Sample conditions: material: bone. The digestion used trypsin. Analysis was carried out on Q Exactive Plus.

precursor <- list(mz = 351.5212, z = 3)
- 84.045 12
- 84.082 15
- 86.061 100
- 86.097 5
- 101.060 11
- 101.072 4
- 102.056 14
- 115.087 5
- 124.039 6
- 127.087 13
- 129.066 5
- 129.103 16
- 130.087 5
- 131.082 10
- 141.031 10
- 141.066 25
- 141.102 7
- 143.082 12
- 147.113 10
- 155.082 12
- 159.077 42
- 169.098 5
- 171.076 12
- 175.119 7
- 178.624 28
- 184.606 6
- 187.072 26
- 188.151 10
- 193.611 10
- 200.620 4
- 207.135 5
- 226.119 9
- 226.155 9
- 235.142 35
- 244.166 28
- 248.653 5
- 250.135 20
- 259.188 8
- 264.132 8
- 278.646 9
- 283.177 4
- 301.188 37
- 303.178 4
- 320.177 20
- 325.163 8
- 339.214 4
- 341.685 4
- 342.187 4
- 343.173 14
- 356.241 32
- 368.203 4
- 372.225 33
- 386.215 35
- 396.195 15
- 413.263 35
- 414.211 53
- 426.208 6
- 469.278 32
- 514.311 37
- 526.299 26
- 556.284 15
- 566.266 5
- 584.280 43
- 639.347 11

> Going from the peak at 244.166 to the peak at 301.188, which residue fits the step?
The separation is 57.022, consistent with glycine (G) at residue mass 57.021.

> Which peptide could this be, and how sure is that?
ERGSPGPAGPK (99%)

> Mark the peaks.
imm. E-H2O: 84.05
imm. K-NH3: 84.08
a1: 102.06
y1-H2O: 129.10
y1-NH3: 130.09
y1: 147.11
int. GPA: 226.12
y2-H2O: 226.16
y5++: 235.14
y2: 244.17
b5++: 264.13
y3-H2O: 283.18
y3: 301.19
b3-H2O: 325.16
b3: 343.17
y4: 372.23
b9-H2O++: 396.20
y5: 469.28
y6: 526.30
a6: 556.28
b6-H2O: 566.27
b6: 584.28

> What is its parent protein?
Alpha1 chain of type I collagen (COL1A1, A0A1S7J210, Sus scrofa), residues 512 to 522; number of other genes with the same peptide: 2.

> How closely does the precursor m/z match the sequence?
The mass error is +0.7 ppm, as the calculated m/z is 351.5210.

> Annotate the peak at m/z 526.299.
For m/z 526.299, the assignment is y6: the last 6 residues (GPAGPK), charge 1+.